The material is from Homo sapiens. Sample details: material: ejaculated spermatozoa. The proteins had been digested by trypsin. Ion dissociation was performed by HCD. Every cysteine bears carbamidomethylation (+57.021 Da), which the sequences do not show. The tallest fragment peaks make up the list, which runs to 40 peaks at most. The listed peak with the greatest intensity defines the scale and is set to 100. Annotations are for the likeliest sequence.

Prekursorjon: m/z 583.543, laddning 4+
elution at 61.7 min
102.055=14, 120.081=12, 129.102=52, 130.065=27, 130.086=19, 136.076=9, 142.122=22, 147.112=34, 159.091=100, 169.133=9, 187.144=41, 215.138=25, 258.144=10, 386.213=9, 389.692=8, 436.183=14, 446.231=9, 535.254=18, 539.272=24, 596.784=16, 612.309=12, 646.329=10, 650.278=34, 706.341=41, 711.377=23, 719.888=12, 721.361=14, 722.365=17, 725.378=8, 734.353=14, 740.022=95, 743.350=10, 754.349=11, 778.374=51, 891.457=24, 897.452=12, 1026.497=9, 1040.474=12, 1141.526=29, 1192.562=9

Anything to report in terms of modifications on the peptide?
No modifications to list.

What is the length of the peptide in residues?
A total of 18 residues.

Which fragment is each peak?
imm W (159.09), y17+++ (740.02), y1-H2O (129.10), y6 (778.37), y16+++ (706.34), a2 (187.14), y1 (147.11), y5 (650.28), b2 (215.14), y7 (891.46), y8++ (539.27), y1-NH3 (130.09), y4 (535.25), y9++ (596.78), imm E (102.06), y3 (436.18), y11++ (754.35), y2-H2O (258.14), y9 (1192.56), y7++ (446.23), TQR internal (386.21), y6++ (389.69)

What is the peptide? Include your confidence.
1. ITQRPEVWEDWLKDVCEK	secure, 99%

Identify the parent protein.
Putative malate dehydrogenase 1B (MDH1B, Q5I0G3), residues 37 to 54.

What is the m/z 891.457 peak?
The peak at m/z 891.457 is the ion y7, which here means the last 7 residues (LKDVCEK), charge 1+.